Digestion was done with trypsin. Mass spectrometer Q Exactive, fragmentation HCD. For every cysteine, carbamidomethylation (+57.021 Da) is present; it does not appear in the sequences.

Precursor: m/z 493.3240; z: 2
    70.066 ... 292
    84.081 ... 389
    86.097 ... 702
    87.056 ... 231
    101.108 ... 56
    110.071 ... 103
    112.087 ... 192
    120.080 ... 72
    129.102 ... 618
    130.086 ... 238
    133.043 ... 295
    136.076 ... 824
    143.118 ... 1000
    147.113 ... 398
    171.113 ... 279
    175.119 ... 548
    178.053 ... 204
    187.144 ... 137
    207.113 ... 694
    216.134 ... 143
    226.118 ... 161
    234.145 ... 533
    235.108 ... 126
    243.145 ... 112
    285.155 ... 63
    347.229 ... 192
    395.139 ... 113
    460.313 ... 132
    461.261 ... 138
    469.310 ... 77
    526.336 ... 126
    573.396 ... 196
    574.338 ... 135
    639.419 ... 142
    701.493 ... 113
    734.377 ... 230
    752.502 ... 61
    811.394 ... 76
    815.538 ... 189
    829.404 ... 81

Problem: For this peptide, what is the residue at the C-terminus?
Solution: K, that is, lysine.

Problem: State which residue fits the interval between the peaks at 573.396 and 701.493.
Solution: The residue matching the gap of 128.097 is lysine (K), residue mass 128.095.

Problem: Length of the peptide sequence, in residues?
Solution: 9 residues.

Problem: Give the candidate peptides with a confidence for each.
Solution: GLNKLILSK - near certain

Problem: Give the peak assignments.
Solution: a2 = 143.118 | imm(L/I) = 86.097 | y1-H2O = 129.102 | y2 = 234.145 | y1 = 147.113 | imm(K-NH3) = 84.081 | b2 = 171.113 | y1-NH3 = 130.086 | imm(N) = 87.056 | y5 = 573.396 | y3 = 347.229 | y7 = 815.538 | y2-H2O = 216.134 | b6 = 639.419 | y4 = 460.313 | b5 = 526.336 | y6 = 701.493 | internal NK = 243.145 | internal LNKL = 469.310 | b3 = 285.155 | b7 = 752.502 | imm(K) = 101.108